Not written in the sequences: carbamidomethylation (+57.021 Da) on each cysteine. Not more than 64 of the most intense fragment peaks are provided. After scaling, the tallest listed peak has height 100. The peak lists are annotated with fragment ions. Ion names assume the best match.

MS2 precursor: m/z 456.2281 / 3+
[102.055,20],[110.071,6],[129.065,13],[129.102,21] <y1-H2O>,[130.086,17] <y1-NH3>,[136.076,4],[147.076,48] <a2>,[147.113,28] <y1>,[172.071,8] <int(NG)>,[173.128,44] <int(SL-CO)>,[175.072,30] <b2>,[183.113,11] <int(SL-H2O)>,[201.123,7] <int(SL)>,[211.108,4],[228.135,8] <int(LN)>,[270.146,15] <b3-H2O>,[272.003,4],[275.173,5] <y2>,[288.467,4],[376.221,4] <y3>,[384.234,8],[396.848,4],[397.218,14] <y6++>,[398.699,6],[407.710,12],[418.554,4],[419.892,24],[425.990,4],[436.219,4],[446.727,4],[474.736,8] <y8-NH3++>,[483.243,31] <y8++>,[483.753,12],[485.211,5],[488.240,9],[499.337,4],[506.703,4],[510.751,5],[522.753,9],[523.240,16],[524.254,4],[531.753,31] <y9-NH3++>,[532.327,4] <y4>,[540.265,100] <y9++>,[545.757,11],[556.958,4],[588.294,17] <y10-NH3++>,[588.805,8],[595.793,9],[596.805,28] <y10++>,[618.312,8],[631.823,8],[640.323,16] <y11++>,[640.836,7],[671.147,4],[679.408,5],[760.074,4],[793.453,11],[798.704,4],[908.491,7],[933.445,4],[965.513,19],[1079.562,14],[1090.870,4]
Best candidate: SSLNGDNFRTQK, secure
Theoretical neutral mass: 1365.6637 Da
Mass error: -0.9 ppm
Explained intensity: 61%
Bond coverage: 9 of 11

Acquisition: Source organism: Homo sapiens. The peptides result from digestion with trypsin. Precursors were fragmented using HCD.